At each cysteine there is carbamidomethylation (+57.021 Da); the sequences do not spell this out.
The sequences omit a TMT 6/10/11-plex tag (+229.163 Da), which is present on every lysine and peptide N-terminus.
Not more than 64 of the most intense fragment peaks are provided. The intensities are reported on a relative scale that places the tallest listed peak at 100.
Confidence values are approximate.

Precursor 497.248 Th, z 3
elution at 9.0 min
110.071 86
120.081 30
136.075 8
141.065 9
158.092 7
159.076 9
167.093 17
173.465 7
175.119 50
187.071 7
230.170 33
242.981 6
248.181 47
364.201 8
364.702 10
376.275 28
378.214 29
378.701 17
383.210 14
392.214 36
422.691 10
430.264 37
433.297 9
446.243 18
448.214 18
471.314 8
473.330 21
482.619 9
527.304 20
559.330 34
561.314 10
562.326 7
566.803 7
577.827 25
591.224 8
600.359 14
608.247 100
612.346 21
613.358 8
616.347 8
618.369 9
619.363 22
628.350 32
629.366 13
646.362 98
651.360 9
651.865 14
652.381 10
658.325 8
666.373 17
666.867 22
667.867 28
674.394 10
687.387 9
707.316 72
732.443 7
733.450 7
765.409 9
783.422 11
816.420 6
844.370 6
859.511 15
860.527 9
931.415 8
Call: DTLSHVCSADR
Probability correct: 50%
Also possible: DTISHVCSADR 50%
Precursor neutral mass: 1488.722 Da
Peak annotations (top candidate):
110.071: immonium H
141.065: internal-SA-H2O
158.092: y1-NH3+
159.076: internal-SA
175.119: y1+
187.071: internal-AD
230.170: whole tag
383.210: b5-H2O++
392.214: b5++
422.691: y7++
446.243: b2+
448.214: y4+
559.330: b3+
591.224: y5-NH3+
608.247: y5+
618.369: a4+
628.350: b4-H2O+
646.362: b4+
707.316: y6+
765.409: b5-H2O+
783.422: b5+
844.370: y7+
931.415: y8+

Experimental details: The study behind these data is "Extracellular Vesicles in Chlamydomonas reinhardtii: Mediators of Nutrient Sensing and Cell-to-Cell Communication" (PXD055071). Source organism: Chlamydomonas reinhardtii. Recorded for this sample: material: extracellular vesicles from culture medium. The proteins had been digested by trypsin. Fragmentation by HCD; spectra measured on Orbitrap Fusion.